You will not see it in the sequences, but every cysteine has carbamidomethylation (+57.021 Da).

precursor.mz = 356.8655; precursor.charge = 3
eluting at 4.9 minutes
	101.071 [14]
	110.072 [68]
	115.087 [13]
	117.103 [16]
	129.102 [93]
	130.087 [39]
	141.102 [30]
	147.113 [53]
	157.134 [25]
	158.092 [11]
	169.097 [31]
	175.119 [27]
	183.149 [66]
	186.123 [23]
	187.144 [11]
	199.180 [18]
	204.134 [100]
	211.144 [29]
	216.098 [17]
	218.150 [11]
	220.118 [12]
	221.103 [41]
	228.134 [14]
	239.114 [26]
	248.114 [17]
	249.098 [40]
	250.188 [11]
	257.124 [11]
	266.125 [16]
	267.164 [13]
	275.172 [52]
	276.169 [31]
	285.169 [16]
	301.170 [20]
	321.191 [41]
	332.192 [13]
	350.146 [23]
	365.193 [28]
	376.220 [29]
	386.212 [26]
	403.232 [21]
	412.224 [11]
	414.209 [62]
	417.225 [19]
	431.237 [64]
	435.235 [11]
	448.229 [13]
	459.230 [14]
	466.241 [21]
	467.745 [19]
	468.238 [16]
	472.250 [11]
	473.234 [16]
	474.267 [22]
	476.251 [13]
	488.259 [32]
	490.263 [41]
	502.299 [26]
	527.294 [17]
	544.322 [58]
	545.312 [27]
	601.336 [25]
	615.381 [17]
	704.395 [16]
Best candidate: VQHTINTAGK
Posterior probability: 99%
Formula: C45H77N15O15; Mass error: +2.2 ppm; Explained intensity: 37%; Bond coverage: 8 of 9; Measured neutral mass: 1067.575 Da
Fragment ions: 147.113 is y1 | 204.134 is y2 | 275.172 is y3 | 376.220 is y4 | 490.263 is y5 | 704.395 is y7 | 228.134 is b2 | 365.193 is b3 | 466.241 is b4 | 129.102 is y1-18 | 130.087 is y1-17 | 186.123 is y2-18 | 472.250 is y5-18 | 473.234 is y5-17 | 412.224 is y8-18(2+) | 476.251 is y9-18(2+) | 448.229 is b4-18 | 101.071 is imm Q | 110.072 is imm H

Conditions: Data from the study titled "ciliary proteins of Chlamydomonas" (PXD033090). Source species: Chlamydomonas reinhardtii. Conditions of this sample: strain: 21gr (CC-1690, mt+); genotype: wild type; material: cilia. Digestion of the proteins employed trypsin. These are HCD spectra acquired on Q Exactive HF.